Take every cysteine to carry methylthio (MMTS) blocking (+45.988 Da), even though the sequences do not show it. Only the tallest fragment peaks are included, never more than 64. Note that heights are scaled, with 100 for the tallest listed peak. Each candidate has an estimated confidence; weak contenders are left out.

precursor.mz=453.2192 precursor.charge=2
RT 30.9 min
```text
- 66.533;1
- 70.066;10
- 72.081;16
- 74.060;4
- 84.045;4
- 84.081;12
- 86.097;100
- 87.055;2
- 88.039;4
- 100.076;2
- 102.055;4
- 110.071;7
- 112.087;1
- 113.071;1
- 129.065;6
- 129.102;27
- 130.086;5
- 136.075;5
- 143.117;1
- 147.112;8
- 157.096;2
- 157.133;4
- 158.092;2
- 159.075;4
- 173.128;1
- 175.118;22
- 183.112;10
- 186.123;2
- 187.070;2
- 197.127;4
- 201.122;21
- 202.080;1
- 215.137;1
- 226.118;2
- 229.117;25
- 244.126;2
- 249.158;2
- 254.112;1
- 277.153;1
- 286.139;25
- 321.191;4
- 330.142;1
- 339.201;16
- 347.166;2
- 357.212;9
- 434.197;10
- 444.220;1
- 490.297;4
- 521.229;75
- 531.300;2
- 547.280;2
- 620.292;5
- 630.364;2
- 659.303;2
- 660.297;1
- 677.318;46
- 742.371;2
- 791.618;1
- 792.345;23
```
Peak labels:
| m/z | ion |
|---|---|
| 175.118 | y1 |
| 347.166 | y3 |
| 434.197 | y4 |
| 521.229 | y5 |
| 620.292 | y6 |
| 677.318 | y7 |
| 792.345 | y8 |
| 229.117 | b2 |
| 286.139 | b3 |
| 158.092 | y1-NH3 |
| 330.142 | y3-NH3 |
| 659.303 | y7-H2O |
| 660.297 | y7-NH3 |
| 201.122 | a2 |
| 129.102 | int GV-CO |
| 157.096 | int GV |
| 226.118 | int GVS-H2O |
| 244.126 | int GVS |
| 72.081 | immonium V |
| 86.097 | immonium L/I |
| 88.039 | immonium D |
| 112.087 | immonium R-NH3 |
ID: LDGVSSGDR
Posterior probability: 0.99
Modifications: none | Precursor mass error: -1.3 ppm | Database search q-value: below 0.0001 | Species: Saccharomyces cerevisiae | Observed mass: 904.424 Da | Residues whose order the peaks leave open: G7-D8

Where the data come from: The biological material was derived from Saccharomyces cerevisiae. The sample: material: whole cell lysate, affinity pulldown eluate; medium: YPD; time: mid-exponential phase. Protein cleavage by trypsin. Mass spectrometer: Q Exactive.